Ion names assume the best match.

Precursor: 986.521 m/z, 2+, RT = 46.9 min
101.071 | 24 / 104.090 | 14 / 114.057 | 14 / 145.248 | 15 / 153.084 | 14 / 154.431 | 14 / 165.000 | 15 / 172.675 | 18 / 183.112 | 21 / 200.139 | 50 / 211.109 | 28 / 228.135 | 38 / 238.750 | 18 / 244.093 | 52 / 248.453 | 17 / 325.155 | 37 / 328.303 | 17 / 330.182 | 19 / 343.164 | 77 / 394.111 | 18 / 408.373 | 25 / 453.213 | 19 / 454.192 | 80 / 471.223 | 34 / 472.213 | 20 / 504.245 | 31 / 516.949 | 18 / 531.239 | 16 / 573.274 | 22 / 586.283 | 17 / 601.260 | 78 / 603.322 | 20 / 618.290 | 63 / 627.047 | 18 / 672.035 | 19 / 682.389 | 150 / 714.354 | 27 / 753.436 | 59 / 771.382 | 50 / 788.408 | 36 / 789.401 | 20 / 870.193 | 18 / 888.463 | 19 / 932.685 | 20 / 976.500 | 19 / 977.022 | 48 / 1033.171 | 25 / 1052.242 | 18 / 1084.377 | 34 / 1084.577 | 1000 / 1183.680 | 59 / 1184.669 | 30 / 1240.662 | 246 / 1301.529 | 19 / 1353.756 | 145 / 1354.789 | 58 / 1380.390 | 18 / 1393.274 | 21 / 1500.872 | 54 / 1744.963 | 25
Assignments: y6 at 682.389 | y7 +A at 753.436 | y10 +PYA at 1084.577 | y12 +GV at 1240.662 | y13 +L at 1353.756 | b2 +QV at 228.135 | b3 +D at 343.164 | b4 +Q at 471.223 | b5 +F at 618.290 | b7 +LG at 788.408 | b2-NH3 at 211.109 | b3-H2O at 325.155 | b4-H2O at 453.213 | b4-NH3 at 454.192 | b5-NH3 at 601.260 | b6-NH3 at 714.354 | b7-NH3 at 771.382 | a1 at 101.071 | a2 at 200.139 | prec-H2O^2 at 977.022 | DQ internal at 244.093 | DQFL internal at 504.245
Proposed sequence: QVDQFLGVPYAAPPLAER at M+1
How sure: 90%
Not ruled out: none in contention
Mods: none
Elemental formula: C91H139N23O26
Intensity explained: 74%
From protein: Thyroglobulin (TG, P01266)
Taxon: Homo sapiens
Measured neutral mass: 1971.027 Da (M+1 peak)
Residues the ladder does not order: Q1-V2, P9-A11, P13-R18

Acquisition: In terms of species, the sample is from Homo sapiens. Peptides were produced with trypsin as the protease. Fragmentation was carried out by HCD.